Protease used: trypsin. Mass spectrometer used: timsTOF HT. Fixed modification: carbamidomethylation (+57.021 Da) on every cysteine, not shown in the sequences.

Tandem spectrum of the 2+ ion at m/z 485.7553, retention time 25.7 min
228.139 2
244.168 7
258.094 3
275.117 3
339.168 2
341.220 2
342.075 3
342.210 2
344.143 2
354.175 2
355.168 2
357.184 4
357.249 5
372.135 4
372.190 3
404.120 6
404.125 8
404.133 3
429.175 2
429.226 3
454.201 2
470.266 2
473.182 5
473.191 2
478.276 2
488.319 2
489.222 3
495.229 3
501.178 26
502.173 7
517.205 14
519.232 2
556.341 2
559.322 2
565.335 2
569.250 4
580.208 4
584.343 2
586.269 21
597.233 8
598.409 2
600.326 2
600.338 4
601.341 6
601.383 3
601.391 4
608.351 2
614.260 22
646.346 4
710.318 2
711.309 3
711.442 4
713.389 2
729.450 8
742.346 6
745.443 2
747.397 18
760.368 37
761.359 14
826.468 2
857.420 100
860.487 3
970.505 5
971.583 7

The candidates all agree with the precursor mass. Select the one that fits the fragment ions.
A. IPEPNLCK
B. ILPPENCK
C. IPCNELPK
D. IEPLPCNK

Best fit: C
Matched b and y ion counts: 2 for A, 1 for B, 6 for C and 1 for D.

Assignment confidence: 98%
Fragment annotation: 244.168 = y2, 357.249 = y3, 600.338 = y5, 760.368 = y6, 857.420 = y7, 614.260 = b5, 742.346 = y6-H2O, 597.233 = b5-NH3, 710.318 = b6-NH3, 586.269 = a5, 970.505 = prec, 372.135 = internal PCN, 404.125 = internal CNE, 501.178 = internal PCNE, 517.205 = internal CNEL